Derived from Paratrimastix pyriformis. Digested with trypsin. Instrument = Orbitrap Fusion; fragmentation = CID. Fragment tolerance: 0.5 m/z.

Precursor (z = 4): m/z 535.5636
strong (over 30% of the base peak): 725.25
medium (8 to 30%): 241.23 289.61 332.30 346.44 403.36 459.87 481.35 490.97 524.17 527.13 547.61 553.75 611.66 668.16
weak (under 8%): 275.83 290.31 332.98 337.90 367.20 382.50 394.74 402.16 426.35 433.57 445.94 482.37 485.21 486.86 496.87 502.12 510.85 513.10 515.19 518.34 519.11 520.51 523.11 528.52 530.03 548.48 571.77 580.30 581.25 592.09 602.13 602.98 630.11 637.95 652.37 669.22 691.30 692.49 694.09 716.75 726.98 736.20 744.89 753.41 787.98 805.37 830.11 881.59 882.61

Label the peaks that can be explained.
- 241.23: b2(2+)
- 346.44: b4(2+)
- 367.20: b1
- 403.36: b5(2+)
- 426.35: y3
- 459.87: b6(2+)
- 481.35: b2
- 482.37: b2 M+1
- 490.97: y8(2+)
- 524.17: b7(2+)
- 547.61: y9(2+)
- 553.75: y14(3+)
- 611.66: y10(2+)
- 652.37: y5
- 668.16: y11(2+)
- 725.25: y12(2+)
- 753.41: y6
- 830.11: y14(2+)
- 881.59: y7

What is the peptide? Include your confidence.
- (+229.16)-HNPLNIQIVQTILHNR	very strong

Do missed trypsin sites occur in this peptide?
Missed sites: 0.

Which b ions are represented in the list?
b1, b2, b4, b5, b6 and b7.